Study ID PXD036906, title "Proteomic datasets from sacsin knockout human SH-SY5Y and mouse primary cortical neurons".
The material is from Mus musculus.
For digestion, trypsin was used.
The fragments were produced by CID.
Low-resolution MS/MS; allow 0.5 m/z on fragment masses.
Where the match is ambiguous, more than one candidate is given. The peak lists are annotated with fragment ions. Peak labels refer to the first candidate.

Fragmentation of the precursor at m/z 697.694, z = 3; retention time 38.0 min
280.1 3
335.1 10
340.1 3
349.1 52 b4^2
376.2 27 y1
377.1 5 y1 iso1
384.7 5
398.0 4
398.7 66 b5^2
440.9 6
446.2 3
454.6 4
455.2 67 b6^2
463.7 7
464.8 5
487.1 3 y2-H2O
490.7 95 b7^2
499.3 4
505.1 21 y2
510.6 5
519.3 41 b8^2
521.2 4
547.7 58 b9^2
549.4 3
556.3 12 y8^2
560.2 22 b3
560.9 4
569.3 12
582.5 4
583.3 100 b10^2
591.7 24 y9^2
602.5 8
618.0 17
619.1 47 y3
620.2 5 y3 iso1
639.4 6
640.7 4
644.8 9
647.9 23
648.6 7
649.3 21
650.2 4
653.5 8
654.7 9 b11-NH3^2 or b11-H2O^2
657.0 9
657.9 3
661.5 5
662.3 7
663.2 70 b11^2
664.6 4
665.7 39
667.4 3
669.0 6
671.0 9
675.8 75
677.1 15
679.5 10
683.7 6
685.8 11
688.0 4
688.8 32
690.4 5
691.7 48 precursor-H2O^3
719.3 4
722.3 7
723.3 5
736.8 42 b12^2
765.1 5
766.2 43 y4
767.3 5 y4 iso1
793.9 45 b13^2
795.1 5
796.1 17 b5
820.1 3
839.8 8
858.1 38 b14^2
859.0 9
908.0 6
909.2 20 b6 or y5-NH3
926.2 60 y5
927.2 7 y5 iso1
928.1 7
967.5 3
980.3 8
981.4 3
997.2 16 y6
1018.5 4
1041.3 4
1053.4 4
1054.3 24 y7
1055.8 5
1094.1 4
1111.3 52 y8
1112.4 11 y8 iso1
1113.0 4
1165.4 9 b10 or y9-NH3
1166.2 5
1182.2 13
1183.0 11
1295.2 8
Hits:
  (+229.16)-SNEHVLAGGAC(+57.02)FNEK(+229.16) | 99%
Modified residues: a TMT 6/10/11-plex tag on the N-terminus, carbamidomethylation on C11 and a TMT 6/10/11-plex tag on K15
Bonds covered: 12 of 14
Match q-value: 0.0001
Protein's organism: Mus musculus
Precursor neutral mass: 2090.060 Da
Residues the ladder does not order: S1-E3